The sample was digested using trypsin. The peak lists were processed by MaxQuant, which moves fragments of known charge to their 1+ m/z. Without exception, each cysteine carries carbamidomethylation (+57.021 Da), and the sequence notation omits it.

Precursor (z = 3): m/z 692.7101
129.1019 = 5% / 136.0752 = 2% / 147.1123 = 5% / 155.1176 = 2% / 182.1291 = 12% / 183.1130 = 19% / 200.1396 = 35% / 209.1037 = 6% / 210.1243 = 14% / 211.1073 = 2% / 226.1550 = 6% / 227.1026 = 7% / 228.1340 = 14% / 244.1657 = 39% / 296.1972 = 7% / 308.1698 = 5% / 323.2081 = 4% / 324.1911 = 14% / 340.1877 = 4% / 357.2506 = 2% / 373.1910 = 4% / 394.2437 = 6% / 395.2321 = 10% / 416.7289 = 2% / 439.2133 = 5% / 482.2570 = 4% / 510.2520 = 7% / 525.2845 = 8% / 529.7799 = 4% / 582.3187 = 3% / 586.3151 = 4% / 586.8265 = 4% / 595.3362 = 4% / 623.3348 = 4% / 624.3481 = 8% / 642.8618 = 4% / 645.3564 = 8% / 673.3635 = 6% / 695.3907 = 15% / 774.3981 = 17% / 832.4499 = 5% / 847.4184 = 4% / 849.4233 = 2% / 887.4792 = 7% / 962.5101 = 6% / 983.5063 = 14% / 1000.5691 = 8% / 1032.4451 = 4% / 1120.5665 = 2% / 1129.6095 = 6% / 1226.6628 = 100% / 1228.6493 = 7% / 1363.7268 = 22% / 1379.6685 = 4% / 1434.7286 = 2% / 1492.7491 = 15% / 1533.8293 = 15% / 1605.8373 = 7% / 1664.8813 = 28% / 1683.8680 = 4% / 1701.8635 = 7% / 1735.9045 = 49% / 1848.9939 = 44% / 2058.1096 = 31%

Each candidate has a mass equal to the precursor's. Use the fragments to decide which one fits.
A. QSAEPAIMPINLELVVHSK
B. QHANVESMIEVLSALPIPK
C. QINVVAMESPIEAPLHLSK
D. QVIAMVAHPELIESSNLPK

D, which is QVIAMVAHPELIESSNLPK. Matching the b and y ions to the spectrum gives 1 for A, 3 for B, 1 for C and 16 for D.

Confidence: confident
Peak assignments:
m/z 147.11: y1
m/z 244.17: y2
m/z 357.25: y3
m/z 645.36: y6
m/z 774.40: y7
m/z 887.48: y8
m/z 1000.57: y9
m/z 1129.61: y10
m/z 1226.66: y11
m/z 1363.73: y12
m/z 1533.83: y14
m/z 1664.88: y15
m/z 1735.90: y16
m/z 1848.99: y17
m/z 228.13: b2
m/z 1605.84: b15
m/z 129.10: y1-H2O
m/z 226.16: y2-H2O
m/z 673.36: y12-H2O 2+
m/z 210.12: b2-H2O
m/z 211.11: b2-NH3
m/z 323.21: b3-H2O
m/z 324.19: b3-NH3
m/z 394.24: b4-H2O
m/z 395.23: b4-NH3
m/z 525.28: b5-H2O
m/z 624.35: b6-H2O
m/z 695.39: b7-H2O
m/z 832.45: b8-H2O
m/z 416.73: b8-H2O 2+
m/z 529.78: b10-H2O 2+
m/z 586.32: b11-H2O 2+
m/z 642.86: b12-H2O 2+
m/z 1701.86: b16-H2O
m/z 200.14: a2
m/z 209.10: internal AH
m/z 227.10: internal PE
m/z 308.17: internal VAH
m/z 340.19: internal PEL
m/z 373.19: internal AMVA
m/z 439.21: internal MVAH